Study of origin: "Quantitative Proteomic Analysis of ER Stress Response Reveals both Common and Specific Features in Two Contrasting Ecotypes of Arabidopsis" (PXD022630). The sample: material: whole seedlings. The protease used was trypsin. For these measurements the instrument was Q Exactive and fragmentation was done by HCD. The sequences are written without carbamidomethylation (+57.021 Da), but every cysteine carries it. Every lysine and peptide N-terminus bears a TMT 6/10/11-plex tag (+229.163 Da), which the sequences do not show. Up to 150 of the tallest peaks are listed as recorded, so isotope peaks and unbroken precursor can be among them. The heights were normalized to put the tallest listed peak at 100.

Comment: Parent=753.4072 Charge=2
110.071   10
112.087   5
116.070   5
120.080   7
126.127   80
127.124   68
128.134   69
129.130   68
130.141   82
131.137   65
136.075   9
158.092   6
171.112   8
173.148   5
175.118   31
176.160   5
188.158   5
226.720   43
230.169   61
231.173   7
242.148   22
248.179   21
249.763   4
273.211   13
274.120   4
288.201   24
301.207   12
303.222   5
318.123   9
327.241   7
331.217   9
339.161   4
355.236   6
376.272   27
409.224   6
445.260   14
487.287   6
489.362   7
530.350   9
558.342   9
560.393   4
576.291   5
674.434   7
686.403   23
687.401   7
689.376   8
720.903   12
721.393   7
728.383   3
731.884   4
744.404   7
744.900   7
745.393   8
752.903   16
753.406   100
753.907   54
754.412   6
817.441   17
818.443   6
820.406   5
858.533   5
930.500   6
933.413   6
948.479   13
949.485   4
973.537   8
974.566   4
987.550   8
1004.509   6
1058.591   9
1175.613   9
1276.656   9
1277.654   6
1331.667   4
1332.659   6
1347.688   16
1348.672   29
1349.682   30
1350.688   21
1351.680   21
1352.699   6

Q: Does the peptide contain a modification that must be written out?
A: No, none to report.

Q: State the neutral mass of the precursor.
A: Neutral mass = 2 × (m/z − 1.00728) = 1504.800 Da.

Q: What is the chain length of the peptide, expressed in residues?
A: A total of 11 residues.

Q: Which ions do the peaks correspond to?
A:
* 175.118 = y1 +R
* 576.291 = y5
* 689.376 = y6 +I
* 820.406 = y7 +M
* 948.479 = y8 +Q
* 1175.613 = y10 +NI
* 331.217 = b1 +T
* 445.260 = b2 +N
* 558.342 = b3 +I
* 686.403 = b4 +Q
* 817.441 = b5 +M
* 987.550 = b7 +IG
* 1058.591 = b8 +A
* 158.092 = y1-NH3
* 318.123 = y2-NH3
* 303.222 = a1
* 530.350 = a3
* 744.404 = parent-H2O++
* 744.900 = parent-NH3++
* 753.406 = parent++
* 242.148 = int. IGA
* 355.236 = int. IGAL
* 112.087 = R-NH3 immonium
* 230.169 = whole tag
* 126.127 = reporter ion
* 127.124 = reporter ion
* 128.134 = reporter ion
* 129.130 = reporter ion
* 130.141 = reporter ion
* 131.137 = reporter ion
* 231.173 = whole tag isotope
* 687.401 = b4 isotope
* 745.393 = parent-NH3++ isotope
* 753.907 = parent++ isotope
* 754.412 = parent++ 2nd isotope
* 818.443 = b5 isotope
* 949.485 = y8 isotope

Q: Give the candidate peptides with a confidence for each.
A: TNIQMIGALCR (99%)

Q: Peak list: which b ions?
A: b1, b2, b3, b4, b5, b7 and b8.

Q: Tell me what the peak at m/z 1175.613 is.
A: That's y10 at m/z 1175.613, in other words the last 10 residues (NIQMIGALCR), charge 1+.

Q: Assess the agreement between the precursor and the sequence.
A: Calculation gives m/z 753.4101, hence an error of -3.9 ppm.